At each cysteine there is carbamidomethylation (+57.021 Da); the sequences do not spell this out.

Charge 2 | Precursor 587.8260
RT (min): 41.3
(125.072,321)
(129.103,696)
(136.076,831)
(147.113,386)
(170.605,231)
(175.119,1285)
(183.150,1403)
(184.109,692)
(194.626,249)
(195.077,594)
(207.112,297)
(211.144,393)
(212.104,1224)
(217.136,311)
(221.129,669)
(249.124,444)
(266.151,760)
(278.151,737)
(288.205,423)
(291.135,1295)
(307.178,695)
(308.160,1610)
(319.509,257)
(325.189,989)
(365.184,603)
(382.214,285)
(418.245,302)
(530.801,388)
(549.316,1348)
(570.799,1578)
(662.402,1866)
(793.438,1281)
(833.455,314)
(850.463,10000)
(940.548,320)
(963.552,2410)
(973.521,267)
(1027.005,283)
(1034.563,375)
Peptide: NPLGMLNFLR
Confidence: very strong
Calculated mass: 1173.6328 Da
Bonds covered: 8 of 9
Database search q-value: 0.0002
Measured neutral mass: 1173.637 Da
Ions assigned: [(850.463, "y7"), (963.552, "y8"), (662.402, "y5"), (308.160, "b3-NH3"), (183.150, "int PL-CO"), (549.316, "y4"), (175.119, "y1"), (793.438, "y6"), (212.104, "b2"), (325.189, "b3"), (307.178, "b3-H2O"), (184.109, "a2"), (365.184, "b4-NH3"), (195.077, "b2-NH3"), (288.205, "y2"), (211.144, "int PL"), (530.801, "y9²⁺"), (418.245, "y3-NH3"), (382.214, "b4")]

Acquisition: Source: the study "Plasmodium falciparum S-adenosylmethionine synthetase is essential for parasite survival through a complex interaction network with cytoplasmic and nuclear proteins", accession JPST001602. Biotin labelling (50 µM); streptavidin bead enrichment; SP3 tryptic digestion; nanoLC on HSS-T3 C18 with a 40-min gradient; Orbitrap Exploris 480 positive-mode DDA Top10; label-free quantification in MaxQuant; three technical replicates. Sample details: organism: Plasmodium falciparum; strain: NF54; extract: streptavidin pull-down of biotinylated proteins; method: nanoLC-MS/MS Orbitrap Exploris 480 DDA positive mode. Digestion enzyme: trypsin. The method of fragmentation was HCD.